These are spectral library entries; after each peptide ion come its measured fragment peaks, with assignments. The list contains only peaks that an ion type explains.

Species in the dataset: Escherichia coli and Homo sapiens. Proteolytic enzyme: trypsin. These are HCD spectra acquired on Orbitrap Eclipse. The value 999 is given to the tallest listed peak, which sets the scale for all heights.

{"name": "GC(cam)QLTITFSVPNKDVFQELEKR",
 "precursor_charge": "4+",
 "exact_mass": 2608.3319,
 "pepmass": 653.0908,
 "mz": [751.902, 969.011, 120.081, 187.144, 918.487, 218.059, 844.953, 1502.796, 175.119, 215.139, 802.442, 1076.077, 346.118, 1163.604, 242.150, 303.214, 801.436, 1048.575, 646.347, 249.123, 197.128, 221.128, 1025.557, 674.384, 501.604, 190.064, 214.155],
 "intensity": [999, 447, 432, 328, 311, 297, 241, 211, 195, 195, 172, 171, 159, 158, 157, 132, 126, 125, 121, 121, 119, 119, 113, 104, 99, 99, 98],
 "ion": ["y12²⁺", "y16²⁺", "imm F", "int LT-CO", "y15²⁺", "b2", "y14²⁺", "y12", "y1", "int LT", "y6", "y18²⁺", "b3", "y9", "int QL", "y2", "y13²⁺", "y8", "y10²⁺", "int TF", "int VP", "int TF-CO", "y17²⁺", "y5", "y12³⁺", "a2", "int QL-CO"]}
Est. probability: 0.99

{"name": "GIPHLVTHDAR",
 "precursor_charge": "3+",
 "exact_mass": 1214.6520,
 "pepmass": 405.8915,
 "mz": [143.118, 235.119, 246.156, 698.357, 811.442, 110.071, 349.190, 599.290, 316.839, 474.755, 251.150, 86.096, 361.183, 175.119, 223.155, 498.242, 207.124, 249.625, 348.203, 300.149, 185.165, 523.281, 171.113, 948.499, 451.267, 350.219, 349.683, 201.124, 158.093, 213.160, 447.272, 239.114, 453.209],
 "intensity": [999, 943, 857, 632, 612, 571, 442, 420, 352, 327, 294, 264, 264, 255, 252, 183, 166, 156, 128, 119, 115, 102, 79, 63, 63, 61, 59, 55, 50, 45, 42, 42, 41],
 "ion": ["a2", "int PH", "y2", "y6", "y7", "imm H", "y9³⁺", "y5", "y8³⁺", "y8²⁺", "int HL", "imm L/I", "y3", "y1", "int HL-CO", "y4", "int PH-CO", "y4²⁺", "int IPH", "y5²⁺", "int LV-CO", "y9²⁺", "b2", "y8", "int HLVT", "int HLV", "y6²⁺", "int VT", "y1-NH3", "int LV", "int PHLV", "int TH", "int VTHD"]}
Est. probability: 0.99